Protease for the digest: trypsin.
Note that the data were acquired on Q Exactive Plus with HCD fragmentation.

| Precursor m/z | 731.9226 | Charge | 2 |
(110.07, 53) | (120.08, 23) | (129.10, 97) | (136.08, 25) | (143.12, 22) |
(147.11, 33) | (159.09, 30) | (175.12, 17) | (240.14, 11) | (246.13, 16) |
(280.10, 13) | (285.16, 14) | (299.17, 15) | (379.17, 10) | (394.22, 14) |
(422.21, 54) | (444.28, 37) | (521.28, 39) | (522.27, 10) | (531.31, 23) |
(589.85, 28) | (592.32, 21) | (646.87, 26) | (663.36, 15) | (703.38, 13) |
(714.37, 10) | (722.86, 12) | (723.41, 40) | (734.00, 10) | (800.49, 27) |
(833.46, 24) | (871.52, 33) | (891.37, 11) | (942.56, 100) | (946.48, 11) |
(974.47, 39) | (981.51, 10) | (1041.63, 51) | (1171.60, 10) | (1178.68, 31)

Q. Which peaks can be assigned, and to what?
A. y1 +K 147.11, y4 +PSL 444.28, y5 +S 531.31, y8 +GLV 800.49, y9 +A 871.52, y10 +A 942.56, y11 +V 1041.63, y12 +H 1178.68, y12++ 589.85, y13++ +N 646.87, b2 +[Carbamidomethyl]-LN 285.16, b3 +H 422.21, b4 +V 521.28, b5 +A 592.32, b6 +A 663.36, b8 +GL 833.46, y1-H2O 129.10, a1 143.12, a3 394.22, prec-NH3++ 723.41, immonium H 110.07

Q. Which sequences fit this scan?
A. [Carbamidomethyl]-LNHVAAGLVSPSLK (probable)

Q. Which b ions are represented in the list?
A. b2, b3, b4, b5, b6 and b8.

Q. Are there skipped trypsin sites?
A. No site was missed.

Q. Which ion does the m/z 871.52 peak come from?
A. mz=871.52; ion=y9; description=the last 9 residues (AGLVSPSLK), charge 1+

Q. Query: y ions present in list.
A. y1, y4, y5, y8, y9, y10, y11, y12 and y13.